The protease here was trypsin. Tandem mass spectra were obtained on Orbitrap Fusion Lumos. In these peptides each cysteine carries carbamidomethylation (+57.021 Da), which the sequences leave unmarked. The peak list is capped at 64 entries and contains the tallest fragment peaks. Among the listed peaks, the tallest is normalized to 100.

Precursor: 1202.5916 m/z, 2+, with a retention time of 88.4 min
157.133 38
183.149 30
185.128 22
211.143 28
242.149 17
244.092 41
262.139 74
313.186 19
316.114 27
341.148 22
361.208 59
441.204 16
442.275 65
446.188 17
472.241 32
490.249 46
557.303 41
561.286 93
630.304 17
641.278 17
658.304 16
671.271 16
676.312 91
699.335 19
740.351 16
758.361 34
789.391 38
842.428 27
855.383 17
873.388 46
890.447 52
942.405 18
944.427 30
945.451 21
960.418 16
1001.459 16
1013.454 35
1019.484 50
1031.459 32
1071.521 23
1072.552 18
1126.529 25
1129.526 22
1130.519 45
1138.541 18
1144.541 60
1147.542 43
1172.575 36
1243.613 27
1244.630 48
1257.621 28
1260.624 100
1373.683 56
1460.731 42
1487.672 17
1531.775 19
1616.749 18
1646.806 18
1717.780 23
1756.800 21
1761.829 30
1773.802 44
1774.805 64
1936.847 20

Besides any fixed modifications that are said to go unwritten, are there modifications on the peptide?
Modifications to report: none.

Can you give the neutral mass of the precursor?
(m/z − 1.00728) × 2 = 2403.169 Da.

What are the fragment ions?
157.133,a2
185.128,b2
242.149,int. IQ
244.092,int. QD
262.139,y2
313.186,b3
316.114,int. DAE
361.208,y3
446.188,int. DSKD
472.241,y4-H2O
490.249,y4
561.286,y5
658.304,y6-H2O
676.312,y6
740.351,b7-H2O
758.361,b7
789.391,y7
855.383,b8-H2O
873.388,b8
890.447,y8
944.427,b9
1001.459,y9-H2O
1013.454,b10-H2O
1019.484,y9
1031.459,b10
1126.529,b11-H2O
1129.526,b21(2+)
1130.519,y10-NH3
1144.541,b11
1147.542,y10
1243.613,y11-NH3
1257.621,b12
1260.624,y11
1460.731,y13
1531.775,y14
1646.806,y15
1761.829,y16

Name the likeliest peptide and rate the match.
* AIQDSKDDASIIQETIDAEVDK (confident)

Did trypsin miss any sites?
Number missed: 1, directly after K6.

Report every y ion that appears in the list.
y2, y3, y4, y5, y6, y7, y8, y9, y10, y11, y13, y14, y15 and y16.